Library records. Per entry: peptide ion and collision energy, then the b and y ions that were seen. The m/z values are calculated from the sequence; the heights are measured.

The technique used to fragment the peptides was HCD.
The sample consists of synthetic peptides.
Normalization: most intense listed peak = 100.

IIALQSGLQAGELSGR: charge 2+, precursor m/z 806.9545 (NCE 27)
175.12 3 y1
227.18 46 b2
232.14 10 y2
298.21 92 b3
319.17 19 y3
411.30 19 b4
432.26 15 y4
539.36 13 b5
561.30 6 y5
601.81 13 y12++
618.32 34 y6
626.39 6 b6
658.35 17 y13++
683.41 8 b7
689.36 40 y7
693.87 12 y14++
750.41 7 y15++
796.49 6 b8
817.42 39 y8
924.55 5 b9
930.50 15 y9
987.52 53 y10
995.59 5 b10
1074.55 100 y11
1181.65 2 b12
1202.61 63 y12
1294.74 1 b13
1315.70 18 y13
1386.73 32 y14

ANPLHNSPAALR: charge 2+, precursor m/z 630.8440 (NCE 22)
175.12 3 y1
186.09 5 b2
283.14 6 b3
396.22 6 b4
433.24 9 y8++
527.33 3 y5
533.28 8 b5
538.30 100 y10++
595.33 5 y11++
614.36 7 y6
647.33 5 b6
728.40 16 y7
734.36 3 b7
865.46 23 y8
973.48 3 b10
978.55 3 y9
1075.60 5 y10
1086.57 5 b11

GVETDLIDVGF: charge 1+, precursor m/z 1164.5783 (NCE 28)
157.10 18 b2
286.14 27 b3
387.19 21 b4
502.21 36 b5
615.30 100 b6
728.38 38 b7
843.41 19 b8
942.48 12 b9

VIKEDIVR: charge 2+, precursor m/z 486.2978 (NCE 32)
175.12 11 y1
213.16 11 b2
274.19 3 y2
380.22 60 y6++
387.27 14 y3
436.76 20 y7++
470.30 2 b4
502.30 19 y4
585.32 2 b5
631.34 59 y5
759.44 100 y6
872.52 8 y7

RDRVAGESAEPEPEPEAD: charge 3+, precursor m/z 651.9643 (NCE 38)
134.04 17 y1
205.08 16 y2
272.14 12 b2
334.12 4 y3
392.71 9 b7++
428.24 2 b3
431.18 44 y4
436.22 6 b8++
471.74 10 b9++
536.26 76 b10++
584.79 21 b11++
649.31 100 b12++
657.27 3 y6
697.84 15 b13++
762.36 71 b14++
784.41 2 b7
810.88 2 b15++
875.41 7 b16++
942.48 2 b9
1071.52 7 b10
1297.61 3 b12

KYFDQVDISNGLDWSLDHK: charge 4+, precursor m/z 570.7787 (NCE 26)
147.11 4 y1
277.63 1 b4++
292.17 4 b2
341.66 13 b5++
393.20 1 y6++
399.20 6 y3
439.23 11 b3
448.71 5 b7++
450.71 1 y7++
462.23 3 y12+++
507.26 1 y8++
512.28 4 y4
533.60 1 y14+++
535.77 14 y9++
554.26 18 b4
592.79 26 y10++
599.31 13 y5
634.30 1 b11++
636.30 89 y11++
682.32 71 b5
692.85 45 y12++
750.36 100 y13++
781.39 12 b6
785.39 15 y6
799.89 13 y14++
896.41 32 b7
900.42 18 y7
1009.50 3 b8
1013.51 4 y8
1070.53 9 y9
1184.57 4 y10
1271.60 6 y11

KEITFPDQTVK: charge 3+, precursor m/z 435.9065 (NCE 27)
147.11 8 y1
246.18 3 y2
258.14 8 b2
344.19 100 y6++
347.23 5 y3
371.23 8 b3
417.72 2 y7++
472.28 48 b4
475.29 13 y4
590.31 26 y5
619.34 21 b5
687.37 72 y6